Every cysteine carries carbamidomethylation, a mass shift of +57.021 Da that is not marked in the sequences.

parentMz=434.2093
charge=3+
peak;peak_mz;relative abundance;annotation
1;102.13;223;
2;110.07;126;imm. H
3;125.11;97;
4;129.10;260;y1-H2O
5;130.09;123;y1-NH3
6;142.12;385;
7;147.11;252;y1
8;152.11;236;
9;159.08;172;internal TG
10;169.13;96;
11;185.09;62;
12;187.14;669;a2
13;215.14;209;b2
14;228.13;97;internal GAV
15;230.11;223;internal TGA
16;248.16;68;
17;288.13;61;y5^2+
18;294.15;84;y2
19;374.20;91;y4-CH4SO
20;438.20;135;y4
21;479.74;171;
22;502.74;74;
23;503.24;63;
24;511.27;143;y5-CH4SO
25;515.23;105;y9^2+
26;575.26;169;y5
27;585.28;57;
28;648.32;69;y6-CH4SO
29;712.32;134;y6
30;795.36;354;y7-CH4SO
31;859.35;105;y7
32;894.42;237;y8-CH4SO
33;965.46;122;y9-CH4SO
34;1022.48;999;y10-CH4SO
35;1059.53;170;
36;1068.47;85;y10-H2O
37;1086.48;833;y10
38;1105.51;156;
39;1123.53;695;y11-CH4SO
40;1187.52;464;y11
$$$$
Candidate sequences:
  LTGAVM(ox)HHGSM(ox)K (very high)
Elemental formula: C53H89N17O17S2; Calculated monoisotopic mass: 1299.6064 Da; Backbone bonds with an ion: 9 of 11; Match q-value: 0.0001; Observed mass: 1299.606 Da

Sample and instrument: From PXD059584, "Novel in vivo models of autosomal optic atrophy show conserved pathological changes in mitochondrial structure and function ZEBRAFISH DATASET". The material is from Danio rerio. Sample details: material: larval heads. Digestion: trypsin. Source instrument: Q Exactive. The software merged each recognised isotope cluster into one peak at charge 1.